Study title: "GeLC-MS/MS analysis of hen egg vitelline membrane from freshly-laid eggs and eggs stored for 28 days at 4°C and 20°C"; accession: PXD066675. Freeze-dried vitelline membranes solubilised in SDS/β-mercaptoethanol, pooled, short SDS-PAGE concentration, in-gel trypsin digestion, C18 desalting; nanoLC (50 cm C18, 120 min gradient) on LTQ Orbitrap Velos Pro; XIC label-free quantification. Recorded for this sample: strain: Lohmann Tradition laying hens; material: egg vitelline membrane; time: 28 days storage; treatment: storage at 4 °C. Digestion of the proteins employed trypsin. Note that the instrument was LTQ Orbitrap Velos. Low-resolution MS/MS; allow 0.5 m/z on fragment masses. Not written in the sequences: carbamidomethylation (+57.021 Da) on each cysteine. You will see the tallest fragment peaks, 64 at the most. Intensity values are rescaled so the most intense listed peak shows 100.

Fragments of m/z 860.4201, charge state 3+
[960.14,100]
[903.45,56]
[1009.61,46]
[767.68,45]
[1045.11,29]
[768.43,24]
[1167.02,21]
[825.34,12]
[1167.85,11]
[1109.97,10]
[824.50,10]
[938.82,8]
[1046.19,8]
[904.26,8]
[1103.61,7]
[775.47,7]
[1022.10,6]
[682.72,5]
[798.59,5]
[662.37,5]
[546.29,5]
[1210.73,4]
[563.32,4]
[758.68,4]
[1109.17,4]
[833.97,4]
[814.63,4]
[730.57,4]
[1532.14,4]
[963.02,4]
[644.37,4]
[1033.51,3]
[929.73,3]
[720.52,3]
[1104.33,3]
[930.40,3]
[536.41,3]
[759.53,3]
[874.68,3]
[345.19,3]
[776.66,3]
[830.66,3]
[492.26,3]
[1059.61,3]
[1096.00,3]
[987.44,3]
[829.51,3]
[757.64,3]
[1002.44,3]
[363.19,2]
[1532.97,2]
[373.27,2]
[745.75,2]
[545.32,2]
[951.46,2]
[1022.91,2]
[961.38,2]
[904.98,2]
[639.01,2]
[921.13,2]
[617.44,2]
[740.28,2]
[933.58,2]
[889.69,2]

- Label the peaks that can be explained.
  y10++ 639.01, y11++ 682.72, y13++ 767.68, y14++ 825.34, y16++ 903.45, y20++ 1109.17, y21++ 1167.02, b3+ 363.19, b4+ 492.26, b5+ 563.32, b6+ 662.37, b7+ 775.47, b11+ 1103.61, b3-H2O+ 345.19, b5-H2O+ 545.32, b6-H2O+ 644.37, b7+ isotope 776.66

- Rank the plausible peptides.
  CSDEAVLVGDGLSWGRFGPWSKR, probability 99%